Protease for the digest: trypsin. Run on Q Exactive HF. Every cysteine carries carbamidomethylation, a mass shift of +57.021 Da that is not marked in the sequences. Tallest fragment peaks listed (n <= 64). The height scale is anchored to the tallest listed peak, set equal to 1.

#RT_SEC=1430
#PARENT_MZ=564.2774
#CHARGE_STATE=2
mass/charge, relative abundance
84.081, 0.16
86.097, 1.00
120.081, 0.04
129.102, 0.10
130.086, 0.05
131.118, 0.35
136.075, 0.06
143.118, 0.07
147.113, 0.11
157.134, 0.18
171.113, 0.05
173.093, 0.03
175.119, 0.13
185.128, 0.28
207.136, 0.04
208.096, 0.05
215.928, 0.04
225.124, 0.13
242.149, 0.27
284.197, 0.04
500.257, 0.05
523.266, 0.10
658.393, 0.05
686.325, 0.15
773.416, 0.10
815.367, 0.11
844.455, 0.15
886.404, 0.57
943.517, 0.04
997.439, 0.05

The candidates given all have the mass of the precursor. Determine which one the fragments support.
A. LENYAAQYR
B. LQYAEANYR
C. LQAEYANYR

LQAEYANYR, labeled C. Matches among the b and y ions: 1 for A, 4 for B and 6 for C.

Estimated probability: 0.99
Ion assignments:
ion	m/z
y1	175.119
y4	523.266
y5	686.325
y6	815.367
y7	886.404
b2	242.149
y8-NH3	997.439
b2-NH3	225.124
imm(L/I)	86.097
imm(Y)	136.075
Likely also present: IAVADGQQVVK/2 at m/z 564.32, with y1 147.113, b2 185.128, b3 284.197, y7 773.416, y8 844.455, y9 943.517